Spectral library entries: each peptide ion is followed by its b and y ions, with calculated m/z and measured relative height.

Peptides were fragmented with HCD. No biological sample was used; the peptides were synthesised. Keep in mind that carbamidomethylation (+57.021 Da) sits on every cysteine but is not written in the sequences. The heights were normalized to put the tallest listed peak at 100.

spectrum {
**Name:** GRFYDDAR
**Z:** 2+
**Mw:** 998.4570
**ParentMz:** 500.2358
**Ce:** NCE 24
# m/z (Th);Rel. Int.;assignment
175.119;3;y1+
214.130;2;b2+
246.156;100;y2+
361.183;10;y3+
639.289;10;b5+
754.315;67;b6+
786.342;3;y6+
825.353;2;b7+
}

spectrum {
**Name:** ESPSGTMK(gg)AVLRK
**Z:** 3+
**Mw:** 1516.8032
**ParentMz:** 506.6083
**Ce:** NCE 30
# m/z (Th);Rel. Int.;assignment
147.113;6;y1+
217.082;9;b2+
293.705;1;y5++
303.214;3;y2+
414.774;6;y6++
416.298;10;y3+
480.295;9;y7++
515.366;10;y4+
530.818;7;y8++
559.329;32;y9++
586.404;16;y5+
602.845;93;y10++
651.372;100;y11++
690.276;3;b7+
694.888;6;y12++
828.541;4;y6+
}

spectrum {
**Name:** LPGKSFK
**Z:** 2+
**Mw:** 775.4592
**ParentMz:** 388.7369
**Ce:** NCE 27
# m/z (Th);Rel. Int.;assignment
147.113;3;y1+
211.144;3;b2+
294.181;1;y2+
332.195;100;y6++
381.213;4;y3+
509.308;2;y4+
566.330;20;y5+
663.382;41;y6+
}

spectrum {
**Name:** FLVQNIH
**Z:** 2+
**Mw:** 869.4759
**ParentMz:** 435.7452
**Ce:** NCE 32
# m/z (Th);Rel. Int.;assignment
156.077;100;y1+
261.160;57;b2+
269.161;35;y2+
305.669;5;y5++
360.228;2;b3+
383.204;44;y3+
511.262;34;y4+
610.331;96;y5+
715.414;4;b6+
723.415;19;y6+
}

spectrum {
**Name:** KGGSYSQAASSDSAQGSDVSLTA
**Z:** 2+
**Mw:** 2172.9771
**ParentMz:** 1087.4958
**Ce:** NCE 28
# m/z (Th);Rel. Int.;assignment
186.124;3;b2+
191.103;43;y2+
304.187;9;y3+
330.177;4;b4+
391.219;9;y4+
490.287;4;y5+
493.241;21;b5+
570.252;4;b12++
580.273;15;b6+
613.768;6;b13++
649.286;7;b14++
708.331;40;b7+
713.316;20;b15++
741.826;25;b16++
749.368;8;y8+
779.368;50;b8+
785.342;11;b17++
842.856;71;b18++
850.405;100;b9+
877.426;12;y9+
892.390;36;b19++
935.906;33;b20++
937.437;45;b10+
948.463;4;y10+
992.448;12;b21++
1024.469;18;b11+
1042.972;23;b22++
1139.496;31;b12+
1226.528;17;b13+
1297.566;38;b14+
1425.624;21;b15+
}

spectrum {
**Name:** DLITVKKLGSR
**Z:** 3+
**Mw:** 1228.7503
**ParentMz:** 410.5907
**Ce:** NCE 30
# m/z (Th);Rel. Int.;assignment
175.119;4;y1+
229.118;28;b2+
262.151;1;y2+
280.679;3;y5++
319.172;22;y3+
342.202;1;b3+
344.727;29;y6++
394.261;22;y7++
432.257;32;y4+
444.785;94;y8++
501.327;100;y9++
557.869;1;y10++
560.352;39;y5+
688.446;28;y6+
787.515;8;y7+
888.562;3;y8+
}

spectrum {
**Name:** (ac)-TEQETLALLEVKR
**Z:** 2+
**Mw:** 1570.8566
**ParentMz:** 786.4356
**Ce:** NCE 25
# m/z (Th);Rel. Int.;assignment
175.119;18;y1+
273.108;6;b2+
303.214;15;y2+
401.167;20;b3+
402.282;18;y3+
521.835;7;y9++
530.209;29;b4+
531.325;31;y4+
586.356;10;y10++
631.257;27;b5+
644.409;41;y5+
650.385;33;y11++
714.906;29;y12++
744.341;14;b6+
757.493;52;y6+
815.378;38;b7+
828.530;100;y7+
928.462;13;b8+
941.614;49;y8+
1041.546;4;b9+
1042.662;67;y9+
1171.704;33;y10+
1299.763;6;y11+
}

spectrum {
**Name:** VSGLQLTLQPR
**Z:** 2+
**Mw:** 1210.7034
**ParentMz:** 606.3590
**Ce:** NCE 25
# m/z (Th);Rel. Int.;assignment
175.119;3;y1+
187.108;17;b2+
244.129;26;b3+
272.172;64;y2+
357.213;23;b4+
400.230;40;y3+
428.256;13;y7++
484.798;6;y8++
485.272;21;b5+
513.314;41;y4+
556.825;17;y10++
598.356;21;b6+
614.362;100;y5+
699.404;5;b7+
727.446;97;y6+
812.488;8;b8+
855.505;95;y7+
940.546;12;b9+
968.589;6;y8+
1025.610;24;y9+
1112.642;10;y10+
}

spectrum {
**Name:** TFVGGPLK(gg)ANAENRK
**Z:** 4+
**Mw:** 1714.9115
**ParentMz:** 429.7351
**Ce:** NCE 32
# m/z (Th);Rel. Int.;assignment
147.113;25;y1+
249.123;40;b2+
303.214;4;y2+
309.172;6;y5++
366.193;7;y6++
401.712;20;y7++
417.257;37;y3+
418.902;31;y10+++
437.909;13;y11+++
462.235;12;b5+
522.781;41;y8++
546.299;29;y4+
579.323;23;y9++
617.337;40;y5+
627.849;90;y10++
656.360;42;y11++
684.871;93;y12++
731.379;54;y6+
734.405;12;y13++
785.410;16;b14++
802.417;100;y7+
1044.554;33;y8+
1157.639;6;y9+
}

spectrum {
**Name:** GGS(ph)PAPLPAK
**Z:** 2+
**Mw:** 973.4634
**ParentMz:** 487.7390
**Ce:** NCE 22
# m/z (Th);Rel. Int.;assignment
147.113;11;y1+
218.150;5;y2+
263.173;2;y5++
282.049;54;b3+
298.692;1;y6++
315.203;86;y3+
347.218;40;y7++
428.287;4;y4+
430.717;5;y8++
450.138;17;b5+
525.340;100;y5+
596.377;18;y6+
660.275;22;b7+
693.429;80;y7+
828.365;4;b9+
860.428;2;y8+
}

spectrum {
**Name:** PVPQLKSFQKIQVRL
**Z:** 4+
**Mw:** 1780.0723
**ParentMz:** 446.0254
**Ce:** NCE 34
# m/z (Th);Rel. Int.;assignment
132.102;16;y1+
197.128;32;b2+
258.169;1;y4++
288.203;8;y2+
294.181;2;b3+
314.711;3;y5++
378.758;7;y6++
385.229;1;b10+++
387.271;19;y3+
422.240;7;b4+
442.787;3;y7++
496.640;2;y12+++
515.330;100;y4+
516.322;24;y8++
528.991;52;y13+++
535.324;2;b5+
559.838;24;y9++
562.014;2;y14+++
577.340;2;b10++
623.885;30;y10++
628.414;75;y5+
680.427;28;y11++
744.456;10;y12++
756.509;34;y6+
792.983;3;y13++
884.568;11;y7+
1031.636;6;y8+
1118.668;12;y9+
1246.763;3;y10+
}

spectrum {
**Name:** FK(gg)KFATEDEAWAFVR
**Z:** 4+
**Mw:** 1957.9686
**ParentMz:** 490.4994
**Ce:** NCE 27
# m/z (Th);Rel. Int.;assignment
175.119;10;y1+
211.132;6;y3++
246.650;6;y4++
274.187;22;y2+
339.690;5;y5++
390.214;6;b2+
421.256;73;y3+
483.756;3;b7++
489.902;2;b11+++
492.293;100;y4+
518.309;1;b3+
541.269;23;b8++
605.791;27;b9++
641.309;41;b10++
665.377;2;b4+
678.372;24;y5+
734.349;6;b11++
736.414;5;b5+
749.409;2;y6+
769.867;2;b12++
837.462;3;b6+
966.504;3;b7+
1081.531;1;b8+
1281.611;5;b10+
}

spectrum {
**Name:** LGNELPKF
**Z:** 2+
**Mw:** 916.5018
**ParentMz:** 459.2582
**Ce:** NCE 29
# m/z (Th);Rel. Int.;assignment
166.086;19;y1+
171.113;18;b2+
294.181;22;y2+
391.234;100;y3+
414.198;11;b4+
504.318;18;y4+
633.361;8;y5+
747.404;37;y6+
804.425;92;y7+
}

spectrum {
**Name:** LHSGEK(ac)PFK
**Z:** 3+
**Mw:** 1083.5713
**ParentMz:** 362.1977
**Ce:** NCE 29
# m/z (Th);Rel. Int.;assignment
147.113;47;y1+
196.121;28;y3++
251.150;100;b2+
281.173;3;y4++
294.181;61;y2+
338.182;21;b3+
347.680;2;b6++
391.234;84;y3+
395.204;7;b4+
524.246;23;b5+
561.340;6;y4+
694.352;5;b6+
}